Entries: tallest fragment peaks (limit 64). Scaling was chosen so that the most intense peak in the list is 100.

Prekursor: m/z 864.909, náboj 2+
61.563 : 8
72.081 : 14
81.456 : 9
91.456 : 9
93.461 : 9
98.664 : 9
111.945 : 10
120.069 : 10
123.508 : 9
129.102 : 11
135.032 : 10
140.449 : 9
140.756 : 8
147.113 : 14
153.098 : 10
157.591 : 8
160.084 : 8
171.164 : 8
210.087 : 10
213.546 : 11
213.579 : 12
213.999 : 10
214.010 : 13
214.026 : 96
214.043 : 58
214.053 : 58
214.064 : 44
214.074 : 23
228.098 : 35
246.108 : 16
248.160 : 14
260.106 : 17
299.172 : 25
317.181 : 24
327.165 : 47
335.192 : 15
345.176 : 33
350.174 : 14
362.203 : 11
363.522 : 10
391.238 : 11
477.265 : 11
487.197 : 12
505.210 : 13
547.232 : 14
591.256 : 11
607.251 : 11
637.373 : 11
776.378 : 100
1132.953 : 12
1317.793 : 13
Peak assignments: y1 +K = 147.113, y2 +T = 248.160, y3 +S = 335.192, y5 +AA = 477.265, y8 +PSD = 776.378, b3 +ASS = 246.108, b4 +V = 345.176, b5 +C[+57.0215] = 505.210, y1-H2O = 129.102, y3-H2O = 317.181, b3-H2O = 228.098, b4-H2O = 327.165, b5-H2O = 487.197, immonium V = 72.081
Sequence: ASSVC[+57.0215]FTTVPSDAASTK
Confidence: confident, 99%
Modified residues: carbamidomethylation on C5
Elemental formula: C72H117N19O28S
Theoretical neutral mass: 1727.8036 Da
Share of listed intensity explained: 36%
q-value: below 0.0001
Species: Cryptococcus neoformans
Observed mass: 1727.803 Da
Order not fixed by the main ion series: A1-S3, F6-V9, P10-D12

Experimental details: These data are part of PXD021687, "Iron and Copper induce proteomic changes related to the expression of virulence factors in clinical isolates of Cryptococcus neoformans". Sample: Cryptococcus neoformans VNI. Sample conditions: strain: clinical isolate 2807 (VNI); material: cytoplasmic protein extract of yeast cells; medium: minimal medium. Proteins were cut into peptides with trypsin. What were the spectra measured on? Q Exactive HF.